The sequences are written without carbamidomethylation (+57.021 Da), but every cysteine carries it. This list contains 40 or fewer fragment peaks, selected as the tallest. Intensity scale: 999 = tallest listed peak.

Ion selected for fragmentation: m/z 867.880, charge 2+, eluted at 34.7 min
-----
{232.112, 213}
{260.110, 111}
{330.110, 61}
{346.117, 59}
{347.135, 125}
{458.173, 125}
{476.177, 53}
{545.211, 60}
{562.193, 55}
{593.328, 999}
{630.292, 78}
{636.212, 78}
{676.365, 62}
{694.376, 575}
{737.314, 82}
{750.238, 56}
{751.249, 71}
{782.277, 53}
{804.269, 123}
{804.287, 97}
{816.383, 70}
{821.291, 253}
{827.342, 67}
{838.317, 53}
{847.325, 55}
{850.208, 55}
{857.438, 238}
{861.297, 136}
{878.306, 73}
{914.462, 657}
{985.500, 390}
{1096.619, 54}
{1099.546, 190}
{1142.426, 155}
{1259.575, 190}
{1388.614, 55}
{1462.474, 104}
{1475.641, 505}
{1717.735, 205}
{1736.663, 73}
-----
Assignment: CVSECNAGYTPSYVK
Estimated confidence: 99%
Chemical formula: C73H111N19O26S2
Backbone bonds with an ion: 9 of 14
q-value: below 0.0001
Neutral mass: 1733.745 Da
Fragment matches: 593.328 (y5) | 694.376 (y6 +T) | 857.438 (y7 +Y) | 914.462 (y8 +G) | 985.500 (y9 +A) | 1099.546 (y10 +N) | 1259.575 (y11 +C) | 630.292 (y11^2) | 1388.614 (y12 +E) | 1475.641 (y13 +S) | 260.110 (b2 +CV) | 347.135 (b3 +S) | 476.177 (b4 +E) | 636.212 (b5 +C) | 821.291 (b7 +NA) | 878.306 (b8 +G) | 1142.426 (b10 +YT) | 676.365 (y6-H2O) | 458.173 (b4-H2O) | 804.269 (b7-NH3) | 861.297 (b8-NH3) | 232.112 (a2) | 346.117 (int(CNA))

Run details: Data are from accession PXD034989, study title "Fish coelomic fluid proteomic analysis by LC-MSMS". The sample was digested using trypsin. Note that the instrument was timsTOF Pro.